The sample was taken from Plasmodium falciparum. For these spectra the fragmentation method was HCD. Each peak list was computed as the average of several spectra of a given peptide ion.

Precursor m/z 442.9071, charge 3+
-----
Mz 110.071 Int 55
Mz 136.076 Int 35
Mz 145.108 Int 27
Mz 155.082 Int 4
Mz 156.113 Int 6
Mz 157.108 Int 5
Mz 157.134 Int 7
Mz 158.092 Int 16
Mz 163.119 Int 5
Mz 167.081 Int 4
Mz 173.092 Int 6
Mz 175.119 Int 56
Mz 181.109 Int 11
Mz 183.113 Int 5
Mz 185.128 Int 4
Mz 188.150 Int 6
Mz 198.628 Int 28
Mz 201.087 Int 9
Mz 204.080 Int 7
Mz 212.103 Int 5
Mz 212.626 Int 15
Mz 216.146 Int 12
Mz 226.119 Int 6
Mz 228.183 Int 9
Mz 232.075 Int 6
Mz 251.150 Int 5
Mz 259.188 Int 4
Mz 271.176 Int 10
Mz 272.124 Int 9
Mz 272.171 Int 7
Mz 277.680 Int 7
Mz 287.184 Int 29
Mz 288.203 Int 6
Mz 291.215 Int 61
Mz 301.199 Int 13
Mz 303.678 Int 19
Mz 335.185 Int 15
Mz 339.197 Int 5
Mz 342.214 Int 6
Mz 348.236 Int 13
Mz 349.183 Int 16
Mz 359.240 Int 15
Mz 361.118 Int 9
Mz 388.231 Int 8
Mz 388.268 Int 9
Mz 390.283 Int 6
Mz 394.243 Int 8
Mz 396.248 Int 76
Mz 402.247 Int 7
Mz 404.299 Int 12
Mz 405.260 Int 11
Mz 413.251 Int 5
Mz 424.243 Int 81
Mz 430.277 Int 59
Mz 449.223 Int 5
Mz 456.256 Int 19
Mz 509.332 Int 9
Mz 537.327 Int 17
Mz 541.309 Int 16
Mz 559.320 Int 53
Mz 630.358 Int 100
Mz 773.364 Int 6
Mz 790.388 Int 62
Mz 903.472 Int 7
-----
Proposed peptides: {"[+144.1021]-AAHLC[+57.0215]AEAALR": "99%"}
Molecular formula: C53[13C]3H95N18[15N]O16S | Calculated monoisotopic mass: 1325.6996 Da | Backbone bonds with an ion: 10 of 10 | Stretches of unproven order: none
Assigned peaks:
- y1, 175.119
- y2, 288.203
- y3, 359.240
- y4, 430.277
- y5, 559.320
- y6, 630.358
- y7, 790.388
- y8, 903.472
- b1, 216.146
- b2, 287.184
- b3, 424.243
- b3²⁺, 212.626
- b4, 537.327
- b5²⁺, 349.183
- b7²⁺, 449.223
- y1-H2O, 157.108
- y1-NH3, 158.092
- y2-NH3, 271.176
- y3-NH3, 342.214
- y4-NH3, 413.251
- y5-H2O, 541.309
- y7-NH3, 773.364
- a1, 188.150
- a2, 259.188
- a3, 396.248
- a4, 509.332
- internal AL-CO, 157.134
- internal AE-CO, 173.092
- internal AL, 185.128
- internal AE, 201.087
- internal C[+57.0215]A-CO, 204.080
- internal C[+57.0215]A, 232.075
- internal HL, 251.150
- internal AEA, 272.124
- internal C[+57.0215]AE, 361.118
- imm. H, 110.071
- tag ion, 145.108